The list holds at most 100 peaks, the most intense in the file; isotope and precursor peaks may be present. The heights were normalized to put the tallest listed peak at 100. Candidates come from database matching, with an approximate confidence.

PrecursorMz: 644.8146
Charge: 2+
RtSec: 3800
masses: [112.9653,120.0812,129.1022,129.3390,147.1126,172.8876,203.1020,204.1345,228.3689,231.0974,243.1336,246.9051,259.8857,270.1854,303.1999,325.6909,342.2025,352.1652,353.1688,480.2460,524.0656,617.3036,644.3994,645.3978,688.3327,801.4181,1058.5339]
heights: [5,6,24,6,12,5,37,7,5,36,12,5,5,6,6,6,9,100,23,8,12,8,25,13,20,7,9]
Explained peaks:
Imm-F: 120.0812
y1-H2O: 129.1022
y1: 147.1126
a2: 203.1020
b2: 231.0974
y4: 480.2460
y5: 617.3036
y6: 688.3327
y7: 801.4181
y9: 1058.5339
Sequences that fit:
1) TEEQIAHDAFK (confidence 0.99)
Modified residues: none
Monoisotopic mass: 1287.6095 Da
Precursor mass error: +4.0 ppm
Measured neutral mass: 1287.615 Da

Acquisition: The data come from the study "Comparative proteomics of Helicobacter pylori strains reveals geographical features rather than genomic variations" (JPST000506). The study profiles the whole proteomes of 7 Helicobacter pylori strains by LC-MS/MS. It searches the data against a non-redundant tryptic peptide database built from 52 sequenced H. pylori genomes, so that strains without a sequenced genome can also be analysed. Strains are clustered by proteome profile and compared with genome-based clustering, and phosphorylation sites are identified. Sample details: organism: Helicobacter pylori. Protease used: trypsin.